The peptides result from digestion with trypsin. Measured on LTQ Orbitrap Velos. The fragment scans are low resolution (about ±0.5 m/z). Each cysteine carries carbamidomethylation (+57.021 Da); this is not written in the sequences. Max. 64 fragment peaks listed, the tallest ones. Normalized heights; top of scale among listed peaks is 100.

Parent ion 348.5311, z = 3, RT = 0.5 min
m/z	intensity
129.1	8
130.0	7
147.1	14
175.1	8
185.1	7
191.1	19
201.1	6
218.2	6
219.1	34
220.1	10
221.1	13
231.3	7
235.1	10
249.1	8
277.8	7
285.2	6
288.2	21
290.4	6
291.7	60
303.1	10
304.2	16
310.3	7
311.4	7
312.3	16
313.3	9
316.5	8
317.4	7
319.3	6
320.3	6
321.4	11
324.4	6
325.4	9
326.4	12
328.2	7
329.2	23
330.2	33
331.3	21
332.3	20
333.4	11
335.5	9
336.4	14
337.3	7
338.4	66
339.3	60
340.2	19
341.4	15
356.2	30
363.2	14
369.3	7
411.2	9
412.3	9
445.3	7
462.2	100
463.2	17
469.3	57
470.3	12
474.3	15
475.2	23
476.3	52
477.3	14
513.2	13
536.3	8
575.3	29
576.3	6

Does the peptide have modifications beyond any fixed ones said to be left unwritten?
No, none.

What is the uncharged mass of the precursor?
With 1.00728 as the proton mass, (m/z − 1.00728) × 3 = 1042.571 Da.

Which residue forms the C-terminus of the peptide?
K, that is, lysine.

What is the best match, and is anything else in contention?
- RAQILDEAK - 98%

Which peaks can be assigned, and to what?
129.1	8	none
130.0	7	none
147.1	14	y1
175.1	8	none
185.1	7	none
191.1	19	none
201.1	6	y2-NH3
218.2	6	y2
219.1	34	none
220.1	10	none
221.1	13	none
231.3	7	none
235.1	10	b4²⁺
249.1	8	none
277.8	7	none
285.2	6	none
288.2	21	y5²⁺
290.4	6	none
291.7	60	b5²⁺
303.1	10	none
304.2	16	none
310.3	7	none
311.4	7	none
312.3	16	none
313.3	9	none
316.5	8	none
317.4	7	none
319.3	6	none
320.3	6	none
321.4	11	none
324.4	6	none
325.4	9	none
326.4	12	none
328.2	7	a3
329.2	23	none
330.2	33	none
331.3	21	none
332.3	20	none
333.4	11	none
335.5	9	none
336.4	14	none
337.3	7	none
338.4	66	none
339.3	60	none
340.2	19	none
341.4	15	none
356.2	30	b3
363.2	14	none
369.3	7	none
411.2	9	none
412.3	9	none
445.3	7	none
462.2	100	y4
463.2	17	y4+i
469.3	57	b4
470.3	12	b4+i
474.3	15	none
475.2	23	none
476.3	52	none
477.3	14	none
513.2	13	none
536.3	8	none
575.3	29	y5
576.3	6	y5+i

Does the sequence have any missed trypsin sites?
Missed after R1; count 1.

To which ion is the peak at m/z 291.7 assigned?
m/z 291.7, ion b5²⁺, the first 5 residues (RAQIL), charge 2+.

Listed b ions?
b3, b4 and b5.